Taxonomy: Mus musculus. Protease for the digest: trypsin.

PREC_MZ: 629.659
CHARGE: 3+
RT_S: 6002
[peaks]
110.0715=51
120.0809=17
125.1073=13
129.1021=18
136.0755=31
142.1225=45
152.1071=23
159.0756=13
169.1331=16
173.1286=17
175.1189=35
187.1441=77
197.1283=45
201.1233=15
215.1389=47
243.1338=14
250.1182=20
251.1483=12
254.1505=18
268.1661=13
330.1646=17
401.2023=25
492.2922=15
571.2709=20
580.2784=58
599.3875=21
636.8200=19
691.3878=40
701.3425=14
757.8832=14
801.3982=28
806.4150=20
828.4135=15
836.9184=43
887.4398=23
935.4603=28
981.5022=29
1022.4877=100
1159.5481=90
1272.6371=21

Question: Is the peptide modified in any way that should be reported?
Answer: Modifications to report: none.

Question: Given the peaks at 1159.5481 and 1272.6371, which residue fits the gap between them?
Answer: The spacing of 113.0890 matches leucine or isoleucine (L/I), whose residue mass is 113.0841.

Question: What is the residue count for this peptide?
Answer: Peptide length = 17 residues.

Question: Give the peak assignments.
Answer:
175.12: y1
492.29: y4
691.39: y6
806.42: y7
935.46: y8
1022.49: y9
1159.55: y10
580.28: y10²⁺
1272.64: y11
636.82: y11²⁺
701.34: y12²⁺
757.88: y13²⁺
801.40: y14²⁺
836.92: y15²⁺
887.44: y16²⁺
215.14: b2
571.27: y10-H2O²⁺
197.13: b2-H2O
268.17: b3-H2O
187.14: a2
159.08: int AS
173.13: int SL-CO
201.12: int SL
243.13: int LE
251.15: int IH
330.16: int SLE
401.20: int ASLE
110.07: imm H
120.08: imm F

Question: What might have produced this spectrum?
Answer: LTASLEIHSEDAQGLFR - 99%